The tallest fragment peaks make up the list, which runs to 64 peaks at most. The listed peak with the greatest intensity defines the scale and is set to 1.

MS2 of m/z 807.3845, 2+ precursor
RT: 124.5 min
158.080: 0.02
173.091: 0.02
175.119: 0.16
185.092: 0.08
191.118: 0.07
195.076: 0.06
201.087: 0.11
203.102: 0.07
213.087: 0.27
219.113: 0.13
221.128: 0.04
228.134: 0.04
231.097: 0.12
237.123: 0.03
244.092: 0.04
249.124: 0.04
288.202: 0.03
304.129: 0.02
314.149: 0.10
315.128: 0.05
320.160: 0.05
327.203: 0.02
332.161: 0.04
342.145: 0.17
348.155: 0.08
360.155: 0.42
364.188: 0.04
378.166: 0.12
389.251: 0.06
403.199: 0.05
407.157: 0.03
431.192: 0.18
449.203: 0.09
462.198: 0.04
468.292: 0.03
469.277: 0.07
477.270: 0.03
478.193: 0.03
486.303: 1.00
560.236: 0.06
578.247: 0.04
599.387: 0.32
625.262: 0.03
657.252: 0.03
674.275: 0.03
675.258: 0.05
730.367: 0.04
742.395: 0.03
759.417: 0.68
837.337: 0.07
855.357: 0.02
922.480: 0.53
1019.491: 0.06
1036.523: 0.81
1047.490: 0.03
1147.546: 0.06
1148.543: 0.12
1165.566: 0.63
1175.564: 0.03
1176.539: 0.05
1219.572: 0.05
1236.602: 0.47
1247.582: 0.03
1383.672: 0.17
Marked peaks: 175.119 -> y1 +R; 288.202 -> y2 +L; 389.251 -> y3 +T; 486.303 -> y4 +P; 599.387 -> y5 +L; 759.417 -> y6 +C[Carbamidomethyl]; 922.480 -> y7 +Y; 1036.523 -> y8 +N; 1165.566 -> y9 +E; 1236.602 -> y10 +A; 1383.672 -> y11 +F; 231.097 -> b2 +ET; 378.166 -> b3 +F; 449.203 -> b4 +A; 578.247 -> b5 +E; 855.357 -> b7 +NY; 468.292 -> y4-H2O; 469.277 -> y4-NH3; 742.395 -> y6-NH3; 1019.491 -> y8-NH3; 1147.546 -> y9-H2O; 1148.543 -> y9-NH3; 1219.572 -> y10-NH3; 213.087 -> b2-H2O; 360.155 -> b3-H2O; 431.192 -> b4-H2O; 560.236 -> b5-H2O; 674.275 -> b6-H2O; 675.258 -> b6-NH3; 837.337 -> b7-H2O; 203.102 -> a2; 173.091 -> AE-CO internal; 191.118 -> FA-CO internal; 201.087 -> AE internal; 219.113 -> FA internal; 221.128 -> TF-CO internal; 244.092 -> EN internal; 249.124 -> TF internal; 315.128 -> AEN internal; 320.160 -> TFA internal; 348.155 -> FAE internal; 407.157 -> ENY internal; 462.198 -> FAEN internal; 478.193 -> AENY internal
Peptide candidates:
* ETFAENYC[Carbamidomethyl]LPTLR | secure
Modified residues: carbamidomethylation on C8; Elemental formula: C71H108N18O23S; Calculated mass: 1612.7555 Da; Matched intensity: 89%; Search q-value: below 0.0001; Organism: Aquifex aeolicus; Precursor neutral mass: 1612.754 Da

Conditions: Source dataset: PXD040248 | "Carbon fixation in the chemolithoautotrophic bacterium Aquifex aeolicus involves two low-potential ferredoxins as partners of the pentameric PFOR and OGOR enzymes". Taxonomy: Aquifex aeolicus. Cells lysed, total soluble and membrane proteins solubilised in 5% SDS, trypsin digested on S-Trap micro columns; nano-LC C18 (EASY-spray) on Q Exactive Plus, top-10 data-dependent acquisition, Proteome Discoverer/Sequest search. Digestion protease: trypsin. Fragment ions were generated by HCD.